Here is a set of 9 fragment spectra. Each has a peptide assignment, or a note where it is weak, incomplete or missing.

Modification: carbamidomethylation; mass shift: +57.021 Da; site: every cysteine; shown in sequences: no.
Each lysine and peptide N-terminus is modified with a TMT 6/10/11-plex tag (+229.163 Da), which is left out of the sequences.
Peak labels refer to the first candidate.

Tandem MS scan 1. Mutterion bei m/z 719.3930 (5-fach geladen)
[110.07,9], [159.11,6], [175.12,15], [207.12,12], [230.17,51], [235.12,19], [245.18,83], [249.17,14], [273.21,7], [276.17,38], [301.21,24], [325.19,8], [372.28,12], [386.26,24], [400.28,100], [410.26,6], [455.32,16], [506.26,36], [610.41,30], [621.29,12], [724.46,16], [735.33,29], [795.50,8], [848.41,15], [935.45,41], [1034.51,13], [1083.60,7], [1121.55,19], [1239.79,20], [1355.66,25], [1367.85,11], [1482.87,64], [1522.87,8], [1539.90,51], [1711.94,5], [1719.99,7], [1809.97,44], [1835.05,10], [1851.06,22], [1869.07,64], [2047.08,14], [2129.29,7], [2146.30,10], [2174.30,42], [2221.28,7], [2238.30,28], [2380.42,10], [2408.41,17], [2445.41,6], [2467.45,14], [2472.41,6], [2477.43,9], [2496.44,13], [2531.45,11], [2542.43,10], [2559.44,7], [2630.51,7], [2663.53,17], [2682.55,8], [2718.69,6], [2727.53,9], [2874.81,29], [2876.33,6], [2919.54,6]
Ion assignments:
| m/z | ion |
|---|---|
| 110.07 | immonium H |
| 175.12 | y1 |
| 207.12 | internal-PH-CO |
| 230.17 | cleaved tag |
| 235.12 | internal-PH |
| 273.21 | a1 |
| 276.17 | y2 |
| 301.21 | b1 |
| 325.19 | internal-PLN |
| 372.28 | a2 |
| 400.28 | b2 |
| 455.32 | internal-PK |
| 506.26 | y4 |
| 610.41 | b4 |
| 621.29 | y5 |
| 724.46 | b5 |
| 735.33 | y6 |
| 795.50 | b6 |
| 848.41 | y7 |
| 935.45 | y8 |
| 1034.51 | y9 |
| 1121.55 | y10 |
| 1239.79 | b8 |
| 1355.66 | y12 |
| 1367.85 | b9 |
| 1482.87 | b10 |
| 1522.87 | b11-NH3 |
| 1539.90 | b11 |
| 1719.99 | b13-CH4SO |
| 1809.97 | y14 |
| 2047.08 | y17-CH4SO |
| 2174.30 | b15-CH4SO |
| 2221.28 | b15-NH3 |
| 2238.30 | b15 |
| 2408.41 | b17-CH4SO |
| 2472.41 | b17 |
| 2531.45 | a18 |
| 2542.43 | b18-NH3 |
| 2559.44 | b18 |
| 2727.53 | b20-H2O |
| 2919.54 | y23-CH4SO |
Top hit: AVPLNASKQDGPM(ox)PKPHSVSLNDTETR - 0.99
Formula: C146[13C]12H261N40[15N]3O49S; Theoretical neutral mass: 3591.9288 Da; Precursor mass error: -0.0 ppm; Share of listed intensity explained: 71%; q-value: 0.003; Taxon: Homo sapiens; Order taken from the database: P3-L4, S7-K8, P12-M13, P14-K15, P16-H17, T24-E25

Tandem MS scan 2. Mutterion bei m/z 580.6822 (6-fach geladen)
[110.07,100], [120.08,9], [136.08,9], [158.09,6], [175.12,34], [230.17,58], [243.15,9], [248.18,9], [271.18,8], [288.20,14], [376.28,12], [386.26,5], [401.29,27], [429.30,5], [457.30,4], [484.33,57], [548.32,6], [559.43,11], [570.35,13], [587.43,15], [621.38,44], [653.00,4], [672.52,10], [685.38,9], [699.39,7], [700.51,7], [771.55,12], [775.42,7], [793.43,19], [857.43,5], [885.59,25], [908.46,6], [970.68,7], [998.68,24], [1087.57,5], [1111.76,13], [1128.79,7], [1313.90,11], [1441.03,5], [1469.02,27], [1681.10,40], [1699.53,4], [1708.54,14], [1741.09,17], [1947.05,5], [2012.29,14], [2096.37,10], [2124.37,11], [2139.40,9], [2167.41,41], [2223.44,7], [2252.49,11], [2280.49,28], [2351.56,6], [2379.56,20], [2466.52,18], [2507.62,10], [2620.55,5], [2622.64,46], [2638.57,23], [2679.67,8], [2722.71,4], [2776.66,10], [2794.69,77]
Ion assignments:
| m/z | ion |
|---|---|
| 110.07 | immonium H |
| 158.09 | y1-NH3 |
| 175.12 | y1 |
| 230.17 | cleaved tag |
| 271.18 | y2-NH3 |
| 288.20 | y2 |
| 401.29 | y3 |
| 484.33 | y4-CH4SO |
| 548.32 | y4 |
| 559.43 | a1 |
| 587.43 | b1 |
| 621.38 | y5-CH4SO |
| 672.52 | a2 |
| 685.38 | y5 |
| 699.39 | internal-PDKE |
| 700.51 | b2 |
| 771.55 | b3 |
| 793.43 | y7-CH4SO |
| 857.43 | y7 |
| 885.59 | b4 |
| 908.46 | y8-CH4SO |
| 970.68 | a5 |
| 998.68 | b5 |
| 1111.76 | b6 |
| 1441.03 | a7 |
| 1469.02 | b7 |
| 1681.10 | b9 |
| 1947.05 | y15-CH4SO |
| 2139.40 | a11 |
| 2167.41 | b11 |
| 2252.49 | a12 |
| 2280.49 | b12 |
| 2351.56 | a13 |
| 2379.56 | b13 |
| 2507.62 | b14 |
| 2622.64 | b15 |
| 2679.67 | b16 |
| 2794.69 | b17 |
Top hit: KIANLLKPDKEIVQDGDHM(ox)IIR - 0.99
Formula: C144[13C]16H272N36[15N]4O42S; Theoretical neutral mass: 3478.0517 Da; Precursor mass error: -0.6 ppm; Share of listed intensity explained: 78%; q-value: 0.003; Taxon: Homo sapiens; Order taken from the database: P8-D9, K10-E11

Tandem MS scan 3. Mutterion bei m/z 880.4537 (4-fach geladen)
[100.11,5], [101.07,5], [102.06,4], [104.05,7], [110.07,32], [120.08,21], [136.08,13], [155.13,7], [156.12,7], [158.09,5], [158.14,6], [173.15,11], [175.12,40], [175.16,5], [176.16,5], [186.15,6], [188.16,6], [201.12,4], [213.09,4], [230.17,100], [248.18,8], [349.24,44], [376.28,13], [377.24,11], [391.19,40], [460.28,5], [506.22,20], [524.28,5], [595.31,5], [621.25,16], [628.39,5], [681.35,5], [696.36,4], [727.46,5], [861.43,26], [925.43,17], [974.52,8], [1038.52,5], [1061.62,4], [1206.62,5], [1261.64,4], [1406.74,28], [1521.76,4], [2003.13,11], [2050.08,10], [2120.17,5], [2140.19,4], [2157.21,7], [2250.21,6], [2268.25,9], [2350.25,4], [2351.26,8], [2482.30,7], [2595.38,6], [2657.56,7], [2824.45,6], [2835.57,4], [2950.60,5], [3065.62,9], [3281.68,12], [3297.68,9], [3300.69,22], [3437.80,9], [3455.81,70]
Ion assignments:
| m/z | ion |
|---|---|
| 101.07 | immonium Q |
| 102.06 | immonium E |
| 104.05 | immonium M |
| 120.08 | immonium F |
| 158.09 | y1-NH3 |
| 175.12 | y1 |
| 230.17 | cleaved tag |
| 349.24 | a1 |
| 377.24 | b1 |
| 391.19 | y3 |
| 460.28 | b2-CH4SO |
| 506.22 | y4 |
| 524.28 | b2 |
| 595.31 | b3 |
| 621.25 | y5 |
| 696.36 | b4 |
| 861.43 | b6-CH4SO |
| 925.43 | b6 |
| 974.52 | b7-CH4SO |
| 1038.52 | b7 |
| 1206.62 | y8 |
| 1406.74 | y10 |
| 1521.76 | y11 |
| 2120.17 | y14 |
| 2350.25 | y16 |
| 2351.26 | y16 M+1 |
Top hit: FM(ox)ATNDLMTELQKDSIKLDDDSER - 0.99
Formula: C141[13C]12H251N34[15N]3O52S2; Theoretical neutral mass: 3517.7889 Da; Precursor mass error: -0.9 ppm; Share of listed intensity explained: 55%; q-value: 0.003; Taxon: Homo sapiens; Order taken from the database: N5-D6, T9-E10, L11-K13, S15-I16, K17-D19, S22-E23

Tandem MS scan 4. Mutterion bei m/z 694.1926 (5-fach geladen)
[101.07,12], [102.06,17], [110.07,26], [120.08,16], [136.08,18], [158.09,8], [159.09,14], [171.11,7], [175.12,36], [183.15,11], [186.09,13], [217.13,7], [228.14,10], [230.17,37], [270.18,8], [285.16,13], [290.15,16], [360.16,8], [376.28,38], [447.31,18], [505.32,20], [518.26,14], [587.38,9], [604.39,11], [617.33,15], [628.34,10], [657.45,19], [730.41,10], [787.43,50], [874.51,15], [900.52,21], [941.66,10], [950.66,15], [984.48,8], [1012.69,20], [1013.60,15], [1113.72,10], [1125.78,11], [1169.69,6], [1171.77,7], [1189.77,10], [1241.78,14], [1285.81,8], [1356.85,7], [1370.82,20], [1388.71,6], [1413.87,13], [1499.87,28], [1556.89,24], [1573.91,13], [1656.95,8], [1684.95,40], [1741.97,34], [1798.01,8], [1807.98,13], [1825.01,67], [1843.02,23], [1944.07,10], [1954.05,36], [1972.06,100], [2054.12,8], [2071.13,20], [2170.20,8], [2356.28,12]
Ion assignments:
| m/z | ion |
|---|---|
| 101.07 | immonium Q |
| 102.06 | immonium E |
| 110.07 | immonium H |
| 136.08 | immonium Y |
| 158.09 | y1-NH3 |
| 171.11 | internal-LG |
| 175.12 | y1 |
| 186.09 | internal-GQ |
| 228.14 | internal-VQ |
| 230.17 | cleaved tag |
| 270.18 | internal-GVL |
| 285.16 | internal-VQG |
| 290.15 | y2 |
| 518.26 | y4 |
| 617.33 | y5 |
| 730.41 | y6 |
| 787.43 | y7 |
| 900.52 | y8 |
| 950.66 | b4 |
| 1013.60 | y9 |
| 1113.72 | b5 |
| 1169.69 | y11 |
| 1241.78 | b6 |
| 1370.82 | b7 |
| 1499.87 | b8 |
| 1556.89 | b9 |
| 1656.95 | a10 |
| 1684.95 | b10 |
| 1741.97 | b11 |
| 1825.01 | b12-H2O |
| 1843.02 | b12 |
| 1944.07 | a13 |
| 1954.05 | b13-H2O |
| 1972.06 | b13 |
| 2054.12 | b14-NH3 |
| 2071.13 | b14 |
| 2170.20 | b15 |
Top hit: IIKHYQEEGQGTEVVQGVLLGLVVEDR - 0.99
Formula: C149[13C]8H258N38[15N]2O47; Theoretical neutral mass: 3465.9237 Da; Precursor mass error: +0.8 ppm; Share of listed intensity explained: 71%; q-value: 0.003; Taxon: Homo sapiens; Order taken from the database: I1-H4, G17-V18, V24-E25

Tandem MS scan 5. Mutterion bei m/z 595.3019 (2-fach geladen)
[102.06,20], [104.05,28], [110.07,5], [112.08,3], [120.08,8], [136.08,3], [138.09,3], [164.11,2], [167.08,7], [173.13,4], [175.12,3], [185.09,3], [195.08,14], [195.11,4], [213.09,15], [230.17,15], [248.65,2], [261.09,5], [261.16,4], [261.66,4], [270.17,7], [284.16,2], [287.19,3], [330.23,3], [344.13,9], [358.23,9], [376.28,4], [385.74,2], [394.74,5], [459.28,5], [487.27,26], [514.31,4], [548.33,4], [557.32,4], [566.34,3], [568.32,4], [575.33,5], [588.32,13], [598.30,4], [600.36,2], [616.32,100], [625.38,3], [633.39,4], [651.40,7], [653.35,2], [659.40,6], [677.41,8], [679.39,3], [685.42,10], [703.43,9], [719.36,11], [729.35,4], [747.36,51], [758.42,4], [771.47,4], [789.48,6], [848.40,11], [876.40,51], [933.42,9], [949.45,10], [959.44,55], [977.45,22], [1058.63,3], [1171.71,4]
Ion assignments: no ion series assigned
Top hit: no peptide assigned

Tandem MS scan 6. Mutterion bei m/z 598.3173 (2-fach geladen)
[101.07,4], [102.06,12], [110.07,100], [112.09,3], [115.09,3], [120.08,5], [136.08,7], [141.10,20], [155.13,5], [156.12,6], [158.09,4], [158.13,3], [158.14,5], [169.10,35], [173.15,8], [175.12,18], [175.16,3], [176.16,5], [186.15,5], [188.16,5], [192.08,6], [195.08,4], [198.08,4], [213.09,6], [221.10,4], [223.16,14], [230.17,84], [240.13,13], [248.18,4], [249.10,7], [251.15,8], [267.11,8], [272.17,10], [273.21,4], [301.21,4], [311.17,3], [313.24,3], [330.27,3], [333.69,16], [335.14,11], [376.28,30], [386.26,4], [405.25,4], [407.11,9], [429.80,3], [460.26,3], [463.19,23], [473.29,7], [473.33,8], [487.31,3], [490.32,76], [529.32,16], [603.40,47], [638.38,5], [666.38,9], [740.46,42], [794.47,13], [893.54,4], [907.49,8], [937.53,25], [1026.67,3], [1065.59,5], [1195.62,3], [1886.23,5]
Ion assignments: no ion series assigned
Top hit: not identified

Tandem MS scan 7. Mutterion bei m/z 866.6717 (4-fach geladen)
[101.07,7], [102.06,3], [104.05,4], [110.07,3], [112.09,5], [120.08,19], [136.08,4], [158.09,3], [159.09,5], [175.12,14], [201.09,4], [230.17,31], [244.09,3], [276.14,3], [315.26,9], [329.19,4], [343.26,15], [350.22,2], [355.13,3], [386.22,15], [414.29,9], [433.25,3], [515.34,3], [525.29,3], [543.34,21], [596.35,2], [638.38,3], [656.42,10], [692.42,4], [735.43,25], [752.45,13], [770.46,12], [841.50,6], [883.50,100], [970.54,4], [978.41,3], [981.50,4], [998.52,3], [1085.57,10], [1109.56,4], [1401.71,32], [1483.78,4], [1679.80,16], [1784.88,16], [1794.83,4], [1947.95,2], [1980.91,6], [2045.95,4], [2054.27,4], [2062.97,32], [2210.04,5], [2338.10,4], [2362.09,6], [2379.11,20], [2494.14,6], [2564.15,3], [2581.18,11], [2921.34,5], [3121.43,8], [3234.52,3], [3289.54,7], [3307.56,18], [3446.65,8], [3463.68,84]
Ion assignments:
| m/z | ion |
|---|---|
| 101.07 | immonium Q |
| 102.06 | immonium E |
| 104.05 | immonium M |
| 112.09 | immonium R-NH3 |
| 120.08 | immonium F |
| 136.08 | immonium Y |
| 158.09 | y1-NH3 |
| 159.09 | immonium W |
| 175.12 | y1 |
| 201.09 | internal-AE |
| 230.17 | cleaved tag |
| 244.09 | internal-DQ |
| 276.14 | internal-FQ |
| 315.26 | a1 |
| 329.19 | y3 |
| 343.26 | b1 |
| 386.22 | y4 |
| 414.29 | b2 |
| 515.34 | a3 |
| 525.29 | y5-NH3 |
| 543.34 | b3 |
| 638.38 | y6-NH3 |
| 656.42 | b4 |
| 735.43 | y7-NH3 |
| 752.45 | y7 |
| 770.46 | b5 |
| 841.50 | b6 |
| 883.50 | y8 |
| 970.54 | b7 |
| 981.50 | y9-NH3 |
| 998.52 | y9 |
| 1085.57 | b8 |
| 1109.56 | y10-NH3 |
| 1401.71 | y12 |
| 1483.78 | b11 |
| 1679.80 | y14 |
| 1784.88 | b13 |
| 1794.83 | y15 |
| 1947.95 | b14 |
| 1980.91 | y16 |
| 2045.95 | b15-NH3 |
| 2062.97 | b15 |
| 2210.04 | b16 |
| 2338.10 | b17 |
| 2362.09 | y19-NH3 |
| 2379.11 | y19 |
| 2494.14 | y20 |
| 2564.15 | b19-NH3 |
| 2581.18 | b19 |
| 2921.34 | y24 |
| 3121.43 | y26 |
| 3289.54 | b26 |
| 3463.68 | precursor |
Top hit: LAELNAEDQNRWDYDFQQDMPLRGPGR - 0.99
Formula: C147[13C]4H228N43[15N]O48S; Theoretical neutral mass: 3462.6578 Da; Precursor mass error: -0.0 ppm; Share of listed intensity explained: 92%; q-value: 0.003; Taxon: Homo sapiens; Order taken from the database: Q9-R11, P21-R23, P25-G26

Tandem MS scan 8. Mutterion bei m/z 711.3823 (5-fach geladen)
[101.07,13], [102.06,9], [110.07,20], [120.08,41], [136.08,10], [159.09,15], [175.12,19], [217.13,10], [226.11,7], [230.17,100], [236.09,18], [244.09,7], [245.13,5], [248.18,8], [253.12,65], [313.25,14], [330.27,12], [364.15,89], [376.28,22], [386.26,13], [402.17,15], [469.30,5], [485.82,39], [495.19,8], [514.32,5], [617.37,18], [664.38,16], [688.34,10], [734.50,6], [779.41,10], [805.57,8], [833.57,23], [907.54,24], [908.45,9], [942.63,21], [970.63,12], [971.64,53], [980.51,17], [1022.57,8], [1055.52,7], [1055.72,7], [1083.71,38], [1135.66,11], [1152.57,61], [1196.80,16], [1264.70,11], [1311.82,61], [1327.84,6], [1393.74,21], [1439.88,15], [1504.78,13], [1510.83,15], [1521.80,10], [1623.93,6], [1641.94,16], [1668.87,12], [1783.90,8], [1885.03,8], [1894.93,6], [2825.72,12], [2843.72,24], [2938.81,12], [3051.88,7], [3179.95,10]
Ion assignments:
| m/z | ion |
|---|---|
| 101.07 | immonium Q |
| 102.06 | immonium E |
| 110.07 | immonium H |
| 120.08 | immonium F |
| 175.12 | y1 |
| 230.17 | cleaved tag |
| 485.82 | b4 2+ |
| 734.50 | b2 |
| 805.57 | a3 |
| 833.57 | b3 |
| 907.54 | y5 |
| 942.63 | a4 |
| 970.63 | b4 |
| 1022.57 | y6 |
| 1055.72 | a5 |
| 1083.71 | b5 |
| 1135.66 | y7 |
| 1196.80 | b6 |
| 1264.70 | y8 |
| 1311.82 | b7 |
| 1393.74 | y9 |
| 1439.88 | b8 |
| 1504.78 | y10-NH3 |
| 1521.80 | y10 |
| 1623.93 | b10-H2O |
| 1641.94 | b10 |
| 1668.87 | y11 |
| 1783.90 | y12 |
| 1885.03 | b12 |
| 1894.93 | y13-NH3 |
Top hit: KFVHLLDQSDQDFQEELDLMKMR - 0.99
Formula: C149[13C]12H257N36[15N]3O46S2; Theoretical neutral mass: 3551.8725 Da; Precursor mass error: +0.7 ppm; Share of listed intensity explained: 50%; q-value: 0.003; Taxon: Homo sapiens; Order taken from the database: K1-F2, S9-D10, L19-M22

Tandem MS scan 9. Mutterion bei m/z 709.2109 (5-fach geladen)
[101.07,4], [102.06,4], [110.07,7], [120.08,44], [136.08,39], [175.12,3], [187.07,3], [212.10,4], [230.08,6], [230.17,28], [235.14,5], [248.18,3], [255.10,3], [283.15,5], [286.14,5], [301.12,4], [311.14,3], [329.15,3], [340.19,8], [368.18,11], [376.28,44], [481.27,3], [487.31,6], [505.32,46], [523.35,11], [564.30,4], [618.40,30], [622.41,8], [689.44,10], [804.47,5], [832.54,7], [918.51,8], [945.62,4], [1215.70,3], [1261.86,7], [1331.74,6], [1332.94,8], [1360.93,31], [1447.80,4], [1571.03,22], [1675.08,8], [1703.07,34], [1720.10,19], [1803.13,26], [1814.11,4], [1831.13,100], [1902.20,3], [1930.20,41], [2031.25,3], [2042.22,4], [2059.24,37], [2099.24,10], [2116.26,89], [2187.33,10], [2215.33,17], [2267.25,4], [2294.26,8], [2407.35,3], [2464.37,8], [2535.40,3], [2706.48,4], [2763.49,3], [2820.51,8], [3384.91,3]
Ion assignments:
| m/z | ion |
|---|---|
| 101.07 | immonium Q |
| 102.06 | immonium E |
| 120.08 | immonium F |
| 136.08 | immonium Y |
| 187.07 | internal-EG |
| 212.10 | internal-PN |
| 230.08 | internal-ND |
| 230.17 | cleaved tag |
| 283.15 | internal-FY-CO |
| 286.14 | internal-VEG |
| 301.12 | internal-NDA |
| 311.14 | internal-FY |
| 329.15 | internal-VND |
| 376.28 | y1 |
| 487.31 | y2-H2O |
| 505.32 | y2 |
| 618.40 | y3 |
| 689.44 | y4 |
| 804.47 | y5 |
| 918.51 | y6 |
| 1261.86 | b5 |
| 1332.94 | a6 |
| 1360.93 | b6 |
| 1675.08 | a9 |
| 1703.07 | b9 |
| 1803.13 | a10 |
| 1814.11 | b10-NH3 |
| 1831.13 | b10 |
| 1902.20 | a11 |
| 1930.20 | b11 |
| 2031.25 | a12 |
| 2042.22 | b12-NH3 |
| 2059.24 | b12 |
| 2099.24 | b13-NH3 |
| 2116.26 | b13 |
| 2187.33 | a14 |
| 2215.33 | b14 |
Top hit: IKKGFVPNMQVEGVFYVNDALEK - 0.99
Formula: C153[13C]16H269N33[15N]4O42S; Theoretical neutral mass: 3541.0190 Da; Precursor mass error: -0.2 ppm; Share of listed intensity explained: 81%; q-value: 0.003; Taxon: Homo sapiens; Order taken from the database: I1-F5, P7-M9, F15-V17

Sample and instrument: The biological source of the sample is Homo sapiens. The enzyme used for digestion was trypsin. The peptides were measured on Q Exactive HF-X. Processing: isotope clusters collapsed and converted to charge 1; other peaks left as measured.